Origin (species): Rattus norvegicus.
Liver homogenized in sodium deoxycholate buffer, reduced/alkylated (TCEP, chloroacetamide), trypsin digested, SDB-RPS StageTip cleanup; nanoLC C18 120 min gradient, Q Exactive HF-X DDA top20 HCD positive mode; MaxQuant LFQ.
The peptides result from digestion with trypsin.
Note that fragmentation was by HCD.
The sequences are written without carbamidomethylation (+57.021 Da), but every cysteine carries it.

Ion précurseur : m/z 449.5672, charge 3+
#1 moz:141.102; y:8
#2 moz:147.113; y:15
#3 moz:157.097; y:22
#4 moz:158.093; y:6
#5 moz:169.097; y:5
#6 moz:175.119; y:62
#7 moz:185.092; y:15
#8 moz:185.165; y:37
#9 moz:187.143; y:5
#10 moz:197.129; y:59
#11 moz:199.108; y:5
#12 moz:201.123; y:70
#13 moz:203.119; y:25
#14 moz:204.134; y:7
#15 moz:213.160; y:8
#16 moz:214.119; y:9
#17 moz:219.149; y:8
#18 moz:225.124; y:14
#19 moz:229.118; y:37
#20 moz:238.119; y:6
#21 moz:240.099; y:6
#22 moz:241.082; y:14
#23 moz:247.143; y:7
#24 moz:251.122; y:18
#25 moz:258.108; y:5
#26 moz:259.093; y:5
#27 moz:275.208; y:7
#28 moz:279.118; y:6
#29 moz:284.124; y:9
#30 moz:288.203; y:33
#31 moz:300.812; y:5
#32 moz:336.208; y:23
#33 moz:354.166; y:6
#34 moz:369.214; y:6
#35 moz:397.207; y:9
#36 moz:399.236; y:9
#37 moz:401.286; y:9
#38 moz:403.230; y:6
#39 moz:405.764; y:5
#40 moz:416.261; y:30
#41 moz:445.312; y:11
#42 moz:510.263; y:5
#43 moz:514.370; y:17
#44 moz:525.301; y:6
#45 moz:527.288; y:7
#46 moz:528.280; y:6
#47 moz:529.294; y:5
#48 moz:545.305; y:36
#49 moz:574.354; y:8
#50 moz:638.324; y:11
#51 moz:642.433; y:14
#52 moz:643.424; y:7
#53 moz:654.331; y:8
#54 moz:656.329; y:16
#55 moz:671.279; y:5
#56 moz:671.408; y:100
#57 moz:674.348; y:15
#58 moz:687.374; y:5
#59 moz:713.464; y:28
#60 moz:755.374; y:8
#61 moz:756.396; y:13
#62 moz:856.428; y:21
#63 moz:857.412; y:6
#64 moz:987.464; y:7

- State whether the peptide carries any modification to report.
  Nope.

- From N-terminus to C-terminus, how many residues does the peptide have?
  Length: 11 residues.

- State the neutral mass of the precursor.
  It is 1345.680 Da, since (m/z − 1.00728) × 3 gives that value.

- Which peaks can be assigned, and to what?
  175.12 is y1, 403.23 is y3, 654.33 is y5, 755.37 is y6, 856.43 is y7, 987.46 is y8, 213.16 is b2, 158.09 is y1-NH3, 185.17 is a2

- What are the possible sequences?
  IVFMTTNHIDR (very strong, 99%)

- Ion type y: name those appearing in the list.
  y1, y3, y5, y6, y7 and y8.